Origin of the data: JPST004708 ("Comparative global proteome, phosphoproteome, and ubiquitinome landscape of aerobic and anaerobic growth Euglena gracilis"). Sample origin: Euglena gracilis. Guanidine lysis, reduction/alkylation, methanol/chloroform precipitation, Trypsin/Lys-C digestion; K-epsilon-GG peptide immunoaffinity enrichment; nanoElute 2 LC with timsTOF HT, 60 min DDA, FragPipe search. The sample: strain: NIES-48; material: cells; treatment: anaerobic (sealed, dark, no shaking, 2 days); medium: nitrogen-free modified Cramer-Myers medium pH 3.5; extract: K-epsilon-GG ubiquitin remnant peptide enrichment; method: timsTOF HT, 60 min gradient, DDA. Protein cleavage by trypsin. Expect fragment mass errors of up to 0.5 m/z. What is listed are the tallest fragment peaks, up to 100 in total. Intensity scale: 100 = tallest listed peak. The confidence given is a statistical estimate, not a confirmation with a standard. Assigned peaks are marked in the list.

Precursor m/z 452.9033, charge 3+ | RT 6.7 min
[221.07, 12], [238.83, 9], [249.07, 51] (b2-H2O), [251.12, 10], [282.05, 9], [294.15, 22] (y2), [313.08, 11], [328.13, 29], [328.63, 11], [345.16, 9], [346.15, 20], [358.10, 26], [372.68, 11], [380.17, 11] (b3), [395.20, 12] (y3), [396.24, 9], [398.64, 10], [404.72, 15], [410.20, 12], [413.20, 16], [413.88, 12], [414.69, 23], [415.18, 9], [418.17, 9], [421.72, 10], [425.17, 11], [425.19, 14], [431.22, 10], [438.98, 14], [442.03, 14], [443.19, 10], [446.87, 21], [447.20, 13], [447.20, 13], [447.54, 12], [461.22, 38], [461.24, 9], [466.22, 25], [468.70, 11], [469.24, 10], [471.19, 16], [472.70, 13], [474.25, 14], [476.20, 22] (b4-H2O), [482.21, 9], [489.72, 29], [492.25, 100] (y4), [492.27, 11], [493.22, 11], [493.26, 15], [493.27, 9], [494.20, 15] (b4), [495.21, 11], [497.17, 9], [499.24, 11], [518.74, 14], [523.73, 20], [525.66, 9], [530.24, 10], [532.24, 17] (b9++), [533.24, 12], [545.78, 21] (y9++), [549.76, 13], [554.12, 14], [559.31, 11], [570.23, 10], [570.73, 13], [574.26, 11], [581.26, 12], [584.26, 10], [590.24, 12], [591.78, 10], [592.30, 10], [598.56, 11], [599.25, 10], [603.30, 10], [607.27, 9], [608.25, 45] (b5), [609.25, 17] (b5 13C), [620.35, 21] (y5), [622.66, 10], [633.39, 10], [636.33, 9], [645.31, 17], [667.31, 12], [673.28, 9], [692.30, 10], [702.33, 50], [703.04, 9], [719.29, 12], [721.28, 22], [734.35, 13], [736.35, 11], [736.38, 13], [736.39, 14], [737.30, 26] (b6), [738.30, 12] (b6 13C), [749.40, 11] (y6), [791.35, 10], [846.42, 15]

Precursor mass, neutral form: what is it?
With 1.00728 as the proton mass, (m/z − 1.00728) × 3 = 1355.688 Da.

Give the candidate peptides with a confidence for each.
  EHINNEKPTFK: almost certain